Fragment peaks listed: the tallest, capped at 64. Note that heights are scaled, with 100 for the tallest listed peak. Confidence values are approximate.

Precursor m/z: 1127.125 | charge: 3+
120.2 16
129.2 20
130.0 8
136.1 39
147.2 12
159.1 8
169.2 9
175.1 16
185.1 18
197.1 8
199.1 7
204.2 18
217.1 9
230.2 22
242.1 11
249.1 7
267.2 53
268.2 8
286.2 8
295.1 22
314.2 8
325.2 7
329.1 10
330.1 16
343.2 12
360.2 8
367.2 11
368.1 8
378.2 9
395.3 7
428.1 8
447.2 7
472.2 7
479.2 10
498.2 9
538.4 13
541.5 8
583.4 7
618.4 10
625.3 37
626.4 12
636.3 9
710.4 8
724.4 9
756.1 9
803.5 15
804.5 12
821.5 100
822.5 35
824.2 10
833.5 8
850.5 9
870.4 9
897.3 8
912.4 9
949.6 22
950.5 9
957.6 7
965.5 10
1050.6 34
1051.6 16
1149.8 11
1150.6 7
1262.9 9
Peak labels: nothing assigned
Possible peptides: not identified
Precursor neutral mass: 3378.353 Da

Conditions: Species sampled: Mus musculus. Spectra from Orbitrap Fusion Lumos. Fragments were measured at unit resolution, so match them within 0.5 m/z.